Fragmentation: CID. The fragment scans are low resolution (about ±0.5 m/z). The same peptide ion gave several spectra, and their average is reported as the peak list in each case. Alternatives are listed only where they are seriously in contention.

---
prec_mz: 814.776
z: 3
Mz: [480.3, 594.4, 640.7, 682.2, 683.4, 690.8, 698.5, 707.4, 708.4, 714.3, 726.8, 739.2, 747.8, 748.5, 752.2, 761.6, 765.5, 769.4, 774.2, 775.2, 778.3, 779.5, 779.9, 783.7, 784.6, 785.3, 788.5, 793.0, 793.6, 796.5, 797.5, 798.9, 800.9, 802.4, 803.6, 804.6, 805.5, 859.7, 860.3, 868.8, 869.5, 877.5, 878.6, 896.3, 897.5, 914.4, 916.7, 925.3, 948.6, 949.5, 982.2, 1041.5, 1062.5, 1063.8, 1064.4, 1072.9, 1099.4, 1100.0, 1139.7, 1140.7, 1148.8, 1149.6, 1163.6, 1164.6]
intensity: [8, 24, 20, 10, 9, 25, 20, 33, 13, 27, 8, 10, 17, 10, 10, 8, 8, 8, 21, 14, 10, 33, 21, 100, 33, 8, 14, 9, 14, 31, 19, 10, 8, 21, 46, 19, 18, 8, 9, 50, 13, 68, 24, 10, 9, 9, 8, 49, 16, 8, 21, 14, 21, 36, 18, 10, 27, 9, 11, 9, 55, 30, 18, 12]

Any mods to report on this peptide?
No modification to report.

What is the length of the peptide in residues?
23 residues in total.

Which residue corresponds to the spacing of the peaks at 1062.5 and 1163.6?
The distance between the peaks is 101.1, which fits the residue mass of threonine (T), 101.0.

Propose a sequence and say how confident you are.
AVKPHVDSFNALTNAGLLNYAVK
Probability: 99%
Lower-ranked matches: none in contention

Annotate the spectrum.
b15^2 (783.7); y8 (877.5); b22^2 (1148.8); b17^2 (868.8); b18^2 (925.3); b20^2 (1063.8); y6 (707.4); b21^2 (1099.4); b13^2 (690.8); y8 13C (878.6); y5 (594.4); y10 (1062.5); b19^2 (982.2); y11 (1163.6); b14^2 (747.8); y9 (948.6); y6 13C (708.4); y11 13C (1164.6); y20^2 (1072.9); y4 (480.3); y9 13C (949.5); y22-H2O^3 (785.3)

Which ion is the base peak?
At m/z 783.7 the ion is b15^2, which denotes the first 15 residues (AVKPHVDSFNALTNA), charge 2+.